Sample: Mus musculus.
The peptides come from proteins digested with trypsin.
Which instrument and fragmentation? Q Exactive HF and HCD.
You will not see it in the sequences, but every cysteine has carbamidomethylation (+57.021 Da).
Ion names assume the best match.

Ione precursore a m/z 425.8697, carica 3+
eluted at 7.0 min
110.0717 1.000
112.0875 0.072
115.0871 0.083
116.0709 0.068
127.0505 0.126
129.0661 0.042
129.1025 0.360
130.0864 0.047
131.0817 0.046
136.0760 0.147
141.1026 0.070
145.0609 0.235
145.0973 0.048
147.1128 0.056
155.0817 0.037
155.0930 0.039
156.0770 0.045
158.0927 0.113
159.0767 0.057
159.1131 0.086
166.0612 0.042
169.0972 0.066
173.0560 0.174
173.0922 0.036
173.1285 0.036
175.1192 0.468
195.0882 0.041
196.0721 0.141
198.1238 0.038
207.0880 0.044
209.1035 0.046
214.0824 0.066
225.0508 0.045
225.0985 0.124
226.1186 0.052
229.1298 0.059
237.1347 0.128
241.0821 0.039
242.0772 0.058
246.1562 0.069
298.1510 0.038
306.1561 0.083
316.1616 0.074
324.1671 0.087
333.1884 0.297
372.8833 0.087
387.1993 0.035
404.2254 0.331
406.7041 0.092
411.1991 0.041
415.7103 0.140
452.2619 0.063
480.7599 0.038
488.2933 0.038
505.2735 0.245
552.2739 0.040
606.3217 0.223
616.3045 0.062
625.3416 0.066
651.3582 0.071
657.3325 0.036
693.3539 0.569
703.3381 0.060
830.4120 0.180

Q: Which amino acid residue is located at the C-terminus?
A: The residue is arginine (R).

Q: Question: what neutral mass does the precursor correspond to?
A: 1274.587 Da, i.e. (m/z − 1.00728) × 3.

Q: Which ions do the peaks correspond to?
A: 110.0717 immonium H; 112.0875 immonium R-NH3; 131.0817 internal AS-CO; 145.0609 a2; 145.0973 internal TA-CO; 155.0817 internal TA-H2O; 158.0927 y1-NH3; 159.0767 internal AS; 173.0560 b2; 173.0922 internal TA; 175.1192 y1; 207.0880 internal HS-H2O; 225.0985 internal HS; 229.1298 y2-NH3; 237.1347 internal VH; 242.0772 b3-H2O; 246.1562 y2; 306.1561 internal SVH-H2O; 316.1616 y3-NH3; 324.1671 internal SVH; 333.1884 y3; 387.1993 y4-NH3; 404.2254 y4; 406.7041 y8-H2O²⁺; 411.1991 internal SSVH; 415.7103 y8²⁺; 505.2735 y5; 552.2739 y11²⁺; 606.3217 y6; 693.3539 y7; 830.4120 y8

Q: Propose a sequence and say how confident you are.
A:
  DGSSVHSTTASAR | firm

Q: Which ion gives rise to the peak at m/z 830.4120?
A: At m/z 830.4120 the ion is y8, which denotes the last 8 residues (HSTTASAR), charge 1+.